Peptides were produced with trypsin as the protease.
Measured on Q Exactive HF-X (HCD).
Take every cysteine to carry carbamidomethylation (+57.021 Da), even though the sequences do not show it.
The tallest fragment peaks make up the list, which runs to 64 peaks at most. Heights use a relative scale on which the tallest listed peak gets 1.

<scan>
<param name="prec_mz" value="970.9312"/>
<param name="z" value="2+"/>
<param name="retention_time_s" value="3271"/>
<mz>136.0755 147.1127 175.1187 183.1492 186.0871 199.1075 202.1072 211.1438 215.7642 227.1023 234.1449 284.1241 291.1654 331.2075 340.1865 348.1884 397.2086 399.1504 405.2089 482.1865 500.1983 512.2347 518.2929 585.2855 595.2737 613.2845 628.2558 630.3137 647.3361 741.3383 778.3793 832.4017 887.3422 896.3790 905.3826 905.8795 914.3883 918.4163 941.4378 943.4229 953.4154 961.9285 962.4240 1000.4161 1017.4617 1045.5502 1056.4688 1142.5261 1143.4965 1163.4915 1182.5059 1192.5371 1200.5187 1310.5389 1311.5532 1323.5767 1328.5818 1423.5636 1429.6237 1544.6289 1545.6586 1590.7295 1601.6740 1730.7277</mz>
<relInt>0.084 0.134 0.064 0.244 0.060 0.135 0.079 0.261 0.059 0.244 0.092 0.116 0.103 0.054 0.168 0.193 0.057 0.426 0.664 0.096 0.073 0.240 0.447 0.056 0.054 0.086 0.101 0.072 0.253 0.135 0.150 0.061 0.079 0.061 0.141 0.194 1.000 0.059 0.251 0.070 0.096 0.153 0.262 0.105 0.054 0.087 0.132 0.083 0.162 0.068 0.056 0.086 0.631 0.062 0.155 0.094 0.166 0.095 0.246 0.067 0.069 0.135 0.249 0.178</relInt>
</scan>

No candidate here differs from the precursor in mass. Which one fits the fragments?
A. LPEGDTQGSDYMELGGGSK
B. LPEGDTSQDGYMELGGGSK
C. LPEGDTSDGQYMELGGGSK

Candidate A.

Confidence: high, 99%
Interpreted peaks: Y immonium 136.08, y1 147.11, a2 183.15, int QG 186.09, int PE-CO 199.11, b2 211.14, int PE 227.10, y2 234.14, int PEG 284.12, y3 291.17, b3 340.19, y4 348.19, b4 397.21, int PEGD 399.15, y5 405.21, int PEGDT 500.20, b5 512.23, y6 518.29, a6 585.29, b6-H2O 595.27, b6 613.28, int PEGDTQ 628.26, y7-NH3 630.31, y7 647.34, b7 741.34, y8 778.38, y18-H2O^2+ 905.38, y18-NH3^2+ 905.88, y18^2+ 914.39, y9 941.44, precursor-H2O^2+ 961.93, precursor-NH3^2+ 962.42, b10 1000.42, y10 1056.47, y11 1143.50, b11 1163.49, y12-H2O 1182.51, y12 1200.52, y13-NH3 1311.55, y13 1328.58, b13 1423.56, y14 1429.62, y16 1601.67, y17 1730.73